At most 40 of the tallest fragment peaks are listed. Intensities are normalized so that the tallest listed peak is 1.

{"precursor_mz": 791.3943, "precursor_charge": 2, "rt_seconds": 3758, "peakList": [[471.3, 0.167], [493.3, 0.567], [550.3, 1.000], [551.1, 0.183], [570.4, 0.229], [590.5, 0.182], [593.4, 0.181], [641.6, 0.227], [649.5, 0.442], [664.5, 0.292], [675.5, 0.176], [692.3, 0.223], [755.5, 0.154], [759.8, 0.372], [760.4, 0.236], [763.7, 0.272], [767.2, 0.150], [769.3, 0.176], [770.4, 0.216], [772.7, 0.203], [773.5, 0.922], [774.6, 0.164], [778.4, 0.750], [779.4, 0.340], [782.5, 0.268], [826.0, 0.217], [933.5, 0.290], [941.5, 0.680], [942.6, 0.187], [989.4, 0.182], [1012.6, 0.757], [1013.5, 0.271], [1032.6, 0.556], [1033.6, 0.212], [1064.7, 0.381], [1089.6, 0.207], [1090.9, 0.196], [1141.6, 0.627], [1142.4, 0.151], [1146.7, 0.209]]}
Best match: VDILEAYEVGGAAM[Oxidation]K
Conf.: near certain, 99%
Competing matches: -
Calculated mass: 1580.7756 Da; Error: -1.0 ppm; Intensity explained: 63%; Protein match: Pyrophosphate--fructose 6-phosphate 1-phosphotransferase (pfp, A0A1M5YL93); Observed mass: 1580.774 Da; Order not fixed by the main ion series: V1-L4, A12-K15
Ion assignments: {"y9(2+)": 471.3, "y5": 493.3, "y6": 550.3, "y6 M+1": 551.1, "b5": 570.4, "y7": 649.5, "y8-18": 760.4, "y8": 778.4, "y8 M+1": 779.4, "precursor-18(2+)": 782.5, "b8": 933.5, "y9": 941.5, "y9 M+1": 942.6, "y10": 1012.6, "y10 M+1": 1013.5, "b9": 1032.6, "b9 M+1": 1033.6, "b10": 1089.6, "y11": 1141.6, "y11 M+1": 1142.4, "b11": 1146.7}

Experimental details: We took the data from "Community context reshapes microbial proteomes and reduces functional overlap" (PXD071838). Digestion: trypsin. Fragmentation: CID. Expect fragment mass errors of up to 0.5 m/z.